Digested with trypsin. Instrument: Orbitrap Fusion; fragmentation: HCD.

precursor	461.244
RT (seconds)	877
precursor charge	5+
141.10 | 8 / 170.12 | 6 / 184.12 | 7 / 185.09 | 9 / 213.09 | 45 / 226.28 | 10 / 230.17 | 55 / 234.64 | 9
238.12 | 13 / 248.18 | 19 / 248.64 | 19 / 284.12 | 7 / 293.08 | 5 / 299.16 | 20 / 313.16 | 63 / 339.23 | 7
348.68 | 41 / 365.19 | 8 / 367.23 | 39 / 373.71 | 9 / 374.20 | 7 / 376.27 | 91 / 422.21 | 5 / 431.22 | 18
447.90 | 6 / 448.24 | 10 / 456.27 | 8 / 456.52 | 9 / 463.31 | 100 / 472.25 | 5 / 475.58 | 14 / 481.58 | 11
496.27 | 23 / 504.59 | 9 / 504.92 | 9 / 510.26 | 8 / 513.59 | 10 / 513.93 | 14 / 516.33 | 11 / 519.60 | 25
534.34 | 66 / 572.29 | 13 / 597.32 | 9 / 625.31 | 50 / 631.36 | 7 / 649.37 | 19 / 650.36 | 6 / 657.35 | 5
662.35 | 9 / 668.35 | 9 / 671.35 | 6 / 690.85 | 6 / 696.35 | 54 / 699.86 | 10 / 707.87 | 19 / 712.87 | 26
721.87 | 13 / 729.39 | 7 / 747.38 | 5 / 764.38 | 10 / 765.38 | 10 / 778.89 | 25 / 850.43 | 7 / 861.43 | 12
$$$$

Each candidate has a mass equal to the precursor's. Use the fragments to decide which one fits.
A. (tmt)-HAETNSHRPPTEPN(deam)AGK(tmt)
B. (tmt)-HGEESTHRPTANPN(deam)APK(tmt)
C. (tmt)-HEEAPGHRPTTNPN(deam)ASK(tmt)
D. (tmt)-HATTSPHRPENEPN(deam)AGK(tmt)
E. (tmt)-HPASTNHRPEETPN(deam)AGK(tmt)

C, peptide (tmt)-HEEAPGHRPTTNPN(deam)ASK(tmt).

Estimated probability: 0.99
Labelled peaks: 376.27 -> y1; 463.31 -> y2; 534.34 -> y3; 649.37 -> y4; 373.71 -> y5²⁺; 367.23 -> b1; 184.12 -> b1²⁺; 496.27 -> b2; 248.64 -> b2²⁺; 625.31 -> b3; 313.16 -> b3²⁺; 696.35 -> b4; 348.68 -> b4²⁺; 850.43 -> b6; 572.29 -> b8²⁺; 671.35 -> b10²⁺; 447.90 -> b10³⁺; 721.87 -> b11²⁺; 481.58 -> b11³⁺; 778.89 -> b12²⁺; 519.60 -> b12³⁺; 516.33 -> y3-H2O; 631.36 -> y4-H2O; 472.25 -> y7-H2O²⁺; 662.35 -> b10-H2O²⁺; 712.87 -> b11-H2O²⁺; 339.23 -> a1; 597.32 -> a3; 185.09 -> internal-PN(deam)-CO; 213.09 -> internal-PN(deam); 284.12 -> internal-PN(deam)A; 448.24 -> internal-PGHR; 230.17 -> intact tag